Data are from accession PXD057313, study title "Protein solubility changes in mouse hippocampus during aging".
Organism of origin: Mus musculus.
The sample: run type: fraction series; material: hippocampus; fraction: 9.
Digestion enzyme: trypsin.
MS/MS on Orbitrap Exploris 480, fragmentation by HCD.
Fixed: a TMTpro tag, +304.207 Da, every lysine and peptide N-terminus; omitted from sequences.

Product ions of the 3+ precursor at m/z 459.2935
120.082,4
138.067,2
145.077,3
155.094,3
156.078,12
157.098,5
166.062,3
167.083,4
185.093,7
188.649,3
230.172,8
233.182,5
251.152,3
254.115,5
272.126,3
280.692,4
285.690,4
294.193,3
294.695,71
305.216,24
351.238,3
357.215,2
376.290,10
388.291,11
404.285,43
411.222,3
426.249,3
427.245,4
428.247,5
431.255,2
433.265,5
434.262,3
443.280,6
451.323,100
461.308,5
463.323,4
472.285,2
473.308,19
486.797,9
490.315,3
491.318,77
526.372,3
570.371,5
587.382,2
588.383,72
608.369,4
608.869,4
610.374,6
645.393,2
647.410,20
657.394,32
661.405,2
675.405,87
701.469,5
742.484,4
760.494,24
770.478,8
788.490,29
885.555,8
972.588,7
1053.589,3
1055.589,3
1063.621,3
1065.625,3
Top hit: VSPSIHK
Posterior probability: 95%
Close rivals: -
Modified residues: only the fixed ones; Intensity explained: 83%; Cleavages seen: 5 of 6; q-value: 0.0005; Protein's organism: Mus musculus; Measured neutral mass: 1374.859 Da; Stretches of unproven order: P3-S4
Ion assignments: 157.098: SP-28 internal, 167.083: SP-18 internal, 185.093: SP internal, 251.152: IH internal, 254.115: SPS-18 internal, 272.126: SPS internal, 294.695: y2(2+), 305.216: cleaved tag, 351.238: y3(2+), 376.290: a1, 404.285: b1, 443.280: y5(2+), 451.323: y1, 463.323: a2, 473.308: b2-18, 486.797: y6(2+), 491.318: b2, 570.371: y2-18, 588.383: y2, 647.410: a4, 657.394: b4-18, 675.405: b4, 701.469: y3, 760.494: a5, 770.478: b5-18, 788.490: b5, 885.555: y5, 972.588: y6